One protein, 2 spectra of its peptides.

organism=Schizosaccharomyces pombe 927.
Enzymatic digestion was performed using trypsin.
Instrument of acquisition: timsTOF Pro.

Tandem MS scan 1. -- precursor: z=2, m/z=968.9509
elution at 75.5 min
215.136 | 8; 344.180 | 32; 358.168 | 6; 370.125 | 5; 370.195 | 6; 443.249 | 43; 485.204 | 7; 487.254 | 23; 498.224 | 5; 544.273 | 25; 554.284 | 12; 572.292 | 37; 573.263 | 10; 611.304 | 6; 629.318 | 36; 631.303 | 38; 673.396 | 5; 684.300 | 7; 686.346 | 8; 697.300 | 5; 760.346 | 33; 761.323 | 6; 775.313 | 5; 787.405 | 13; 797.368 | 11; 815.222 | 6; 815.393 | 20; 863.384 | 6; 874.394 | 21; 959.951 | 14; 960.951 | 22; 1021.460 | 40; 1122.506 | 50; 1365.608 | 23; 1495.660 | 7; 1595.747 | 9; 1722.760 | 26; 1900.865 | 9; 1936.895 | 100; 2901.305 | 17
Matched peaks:
  487.25 y4
  544.27 y5
  631.30 y6
  760.35 y7
  874.39 y8
  1021.46 y9
  1122.51 y10
  1365.61 y12
  797.37 y14 2+
  1722.76 y15
  215.14 b2
  344.18 b3
  443.25 b4
  572.29 b5
  629.32 b6
  815.39 b7
  554.28 b5-H2O
  611.30 b6-H2O
  959.95 p-H2O 2+
  1936.90 p
Top hit: TIEVEGWTFNESGPNEK
Certainty: confident, 99%

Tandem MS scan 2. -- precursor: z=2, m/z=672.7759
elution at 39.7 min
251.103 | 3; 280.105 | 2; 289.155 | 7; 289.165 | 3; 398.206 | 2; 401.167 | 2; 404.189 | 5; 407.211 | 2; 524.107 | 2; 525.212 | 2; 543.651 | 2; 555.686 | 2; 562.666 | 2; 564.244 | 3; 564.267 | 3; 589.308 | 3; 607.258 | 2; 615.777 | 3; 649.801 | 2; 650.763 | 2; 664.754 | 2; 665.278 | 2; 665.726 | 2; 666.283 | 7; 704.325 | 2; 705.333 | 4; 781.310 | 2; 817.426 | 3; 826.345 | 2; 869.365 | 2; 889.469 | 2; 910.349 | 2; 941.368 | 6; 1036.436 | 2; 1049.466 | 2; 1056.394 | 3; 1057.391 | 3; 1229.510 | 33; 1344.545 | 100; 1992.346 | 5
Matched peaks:
  289.17 y2
  404.19 y3
  666.28 y5
  781.31 y6
  910.35 y7
  1229.51 y9
  564.24 b4
  826.35 b6
  941.37 b7
  1056.39 b8
  525.21 y8-NH3 2+
  251.10 a2
  407.21 a3
  1344.55 p
  1057.39 b8 isotope
Top hit: DYREDFDDNR
Certainty: confident, 99%

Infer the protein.
Squalene synthase (erg9, P36596).

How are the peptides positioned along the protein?
TIEVEGWTFNESGPNEK (98-114), DYREDFDDNR (223-232).

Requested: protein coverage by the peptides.
Coverage 6% (27/460 residues).